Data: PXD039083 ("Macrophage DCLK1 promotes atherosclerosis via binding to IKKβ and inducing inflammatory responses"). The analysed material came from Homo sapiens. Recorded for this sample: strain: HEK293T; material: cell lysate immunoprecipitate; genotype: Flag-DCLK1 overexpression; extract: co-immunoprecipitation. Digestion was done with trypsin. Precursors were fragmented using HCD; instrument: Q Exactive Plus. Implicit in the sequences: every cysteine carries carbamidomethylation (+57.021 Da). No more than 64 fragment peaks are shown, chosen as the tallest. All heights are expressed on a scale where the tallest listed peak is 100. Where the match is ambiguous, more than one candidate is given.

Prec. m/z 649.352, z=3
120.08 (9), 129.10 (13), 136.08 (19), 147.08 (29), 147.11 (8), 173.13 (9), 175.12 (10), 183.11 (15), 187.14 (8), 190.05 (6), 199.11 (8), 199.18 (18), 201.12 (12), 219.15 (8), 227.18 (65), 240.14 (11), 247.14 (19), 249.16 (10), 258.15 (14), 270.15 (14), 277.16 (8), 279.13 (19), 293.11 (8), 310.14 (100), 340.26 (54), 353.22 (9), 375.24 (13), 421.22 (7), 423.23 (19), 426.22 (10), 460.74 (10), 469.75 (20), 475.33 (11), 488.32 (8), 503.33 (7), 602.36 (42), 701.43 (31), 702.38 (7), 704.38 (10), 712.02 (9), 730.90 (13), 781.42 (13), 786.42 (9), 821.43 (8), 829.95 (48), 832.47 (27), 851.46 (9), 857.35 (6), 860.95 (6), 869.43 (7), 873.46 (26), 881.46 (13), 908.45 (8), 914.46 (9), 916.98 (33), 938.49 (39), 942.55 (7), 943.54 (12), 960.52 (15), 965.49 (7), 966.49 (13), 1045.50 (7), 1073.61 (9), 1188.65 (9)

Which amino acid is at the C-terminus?
Arginine, written R.

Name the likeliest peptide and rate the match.
- ISSPTGSKDLQMVNISLR - almost certain, 99%

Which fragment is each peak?
173.13,a2
175.12,y1
183.11,b2-H2O
201.12,b2
270.15,b3-H2O
375.24,y3
488.32,y4
602.36,y5
701.43,y6
702.38,y12^2+
730.90,y13^2+
781.42,y14^2+
786.42,b15^2+
821.43,y15-NH3^2+
829.95,y15^2+
832.47,y7
873.46,y16^2+
916.98,y17^2+
960.52,y8
1073.61,y9
1188.65,y10

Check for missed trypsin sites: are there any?
missed=1; after K8.

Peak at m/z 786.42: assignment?
What appears at m/z 786.42 is b15^2+, namely the first 15 residues (ISSPTGSKDLQMVNI), charge 2+.

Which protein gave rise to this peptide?
Prohibitin-2 (PHB2, Q99623), residues 90 to 107.